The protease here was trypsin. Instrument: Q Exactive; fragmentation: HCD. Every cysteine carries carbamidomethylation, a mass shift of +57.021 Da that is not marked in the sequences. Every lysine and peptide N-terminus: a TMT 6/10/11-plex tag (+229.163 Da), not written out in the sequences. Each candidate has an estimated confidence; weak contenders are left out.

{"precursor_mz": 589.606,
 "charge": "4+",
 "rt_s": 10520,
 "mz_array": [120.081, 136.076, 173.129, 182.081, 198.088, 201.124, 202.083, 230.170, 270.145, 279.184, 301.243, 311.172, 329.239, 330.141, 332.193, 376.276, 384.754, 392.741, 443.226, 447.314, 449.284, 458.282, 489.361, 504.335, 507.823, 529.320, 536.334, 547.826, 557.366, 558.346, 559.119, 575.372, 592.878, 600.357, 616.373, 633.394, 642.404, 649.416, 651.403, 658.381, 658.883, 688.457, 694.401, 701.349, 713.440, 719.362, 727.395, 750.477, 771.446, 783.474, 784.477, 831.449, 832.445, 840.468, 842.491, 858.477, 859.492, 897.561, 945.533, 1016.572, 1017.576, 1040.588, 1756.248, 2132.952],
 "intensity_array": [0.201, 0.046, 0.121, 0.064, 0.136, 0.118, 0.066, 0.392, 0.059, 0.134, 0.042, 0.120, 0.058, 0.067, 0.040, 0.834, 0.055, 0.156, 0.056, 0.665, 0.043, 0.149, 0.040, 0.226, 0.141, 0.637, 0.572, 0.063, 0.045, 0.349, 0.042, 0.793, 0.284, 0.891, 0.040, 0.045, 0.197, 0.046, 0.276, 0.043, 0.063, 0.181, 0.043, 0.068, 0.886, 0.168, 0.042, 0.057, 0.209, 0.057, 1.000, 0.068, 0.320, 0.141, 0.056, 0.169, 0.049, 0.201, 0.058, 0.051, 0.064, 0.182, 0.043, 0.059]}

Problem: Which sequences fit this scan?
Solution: VEAALALQSLISNQIQAK
Conf.: 99%

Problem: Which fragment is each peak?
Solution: y1 at 376.276, y2 at 447.314, y3 at 575.372, y4 at 688.457, b1 at 329.239, b2 at 458.282, b3 at 529.320, b4 at 600.357, b5 at 713.440, b6 at 784.477, b7 at 897.561, y3-H2O at 557.366, y3-NH3 at 558.346, a1 at 301.243, int. SL-CO at 173.129, int. SL at 201.124, int. SN at 202.083, int. SNQ at 330.141, int. ISNQ at 443.226, cleaved tag at 230.170

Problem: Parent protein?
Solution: Importin-8 (IPO8, O15397), residues 516 to 533.